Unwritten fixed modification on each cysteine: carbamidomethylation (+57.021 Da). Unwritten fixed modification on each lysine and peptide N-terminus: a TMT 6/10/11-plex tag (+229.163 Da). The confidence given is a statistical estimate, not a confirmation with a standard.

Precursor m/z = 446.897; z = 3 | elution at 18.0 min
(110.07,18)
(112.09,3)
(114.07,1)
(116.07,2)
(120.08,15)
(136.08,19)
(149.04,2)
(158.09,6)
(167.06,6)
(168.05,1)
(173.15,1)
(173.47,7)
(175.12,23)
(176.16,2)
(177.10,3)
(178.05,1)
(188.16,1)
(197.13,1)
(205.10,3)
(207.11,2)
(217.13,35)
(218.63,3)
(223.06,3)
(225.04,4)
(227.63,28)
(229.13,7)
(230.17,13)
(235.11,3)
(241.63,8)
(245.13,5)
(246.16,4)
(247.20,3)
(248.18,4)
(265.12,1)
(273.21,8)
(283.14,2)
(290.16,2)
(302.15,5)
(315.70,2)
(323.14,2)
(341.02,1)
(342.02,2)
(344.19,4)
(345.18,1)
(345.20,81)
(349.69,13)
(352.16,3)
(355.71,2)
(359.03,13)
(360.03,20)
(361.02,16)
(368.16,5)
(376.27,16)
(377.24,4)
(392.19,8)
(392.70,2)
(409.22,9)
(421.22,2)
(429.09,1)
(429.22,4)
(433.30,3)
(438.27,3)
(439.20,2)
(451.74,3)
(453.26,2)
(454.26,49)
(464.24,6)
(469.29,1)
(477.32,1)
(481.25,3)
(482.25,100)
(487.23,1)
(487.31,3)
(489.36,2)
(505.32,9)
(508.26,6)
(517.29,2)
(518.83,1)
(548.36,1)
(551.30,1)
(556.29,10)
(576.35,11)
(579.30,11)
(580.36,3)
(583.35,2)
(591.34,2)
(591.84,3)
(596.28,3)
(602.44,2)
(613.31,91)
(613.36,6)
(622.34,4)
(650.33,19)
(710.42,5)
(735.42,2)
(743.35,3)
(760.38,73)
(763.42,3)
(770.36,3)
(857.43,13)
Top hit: DHPFGFYAR (confidence 99%)
Modifications: only the fixed ones | Chemical formula: C61[13C]4H88N15[15N]O15 | Explained intensity: 68% | Bonds covered: 8 of 8 | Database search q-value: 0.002 | From protein: SUMO-conjugating enzyme UBC9 (CTHT_0063140, G0SEB3) | Protein positions: 18-26 | Organism: Chaetomium thermophilum | Precursor neutral mass: 1337.669 Da | Order not shown by the fragments: none
What each peak is:
175.12: y1
246.16: y2
409.22: y3
556.29: y4
613.31: y5
760.38: y6
857.43: y7
429.22: y7^2
345.20: b1
482.25: b2
241.63: b2^2
290.16: b3^2
158.09: y1-17
229.13: y2-17
392.19: y3-17
596.28: y5-17
743.35: y6-17
464.24: b2-18
454.26: a2
177.10: FG-28 internal
205.10: FG internal
207.11: YA-28 internal
217.13: PF-28 internal
235.11: YA internal
245.13: PF internal
302.15: PFG internal
352.16: FGF internal
368.16: GFY internal
439.20: GFYA internal
110.07: imm H
112.09: imm R-17
120.08: imm F
136.08: imm Y
230.17: cleaved tag

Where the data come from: The sample originates from Thermochaetoides thermophila. Sample details: strain: CGMCC 3.17990; material: mycelium; medium: CCM medium; time: 3 days growth; temperature: 30, 50 and 55 °C mixed in one TMT set; fraction: 12. Proteolytic enzyme: trypsin. Spectra from Q Exactive Plus, fragmentation method HCD.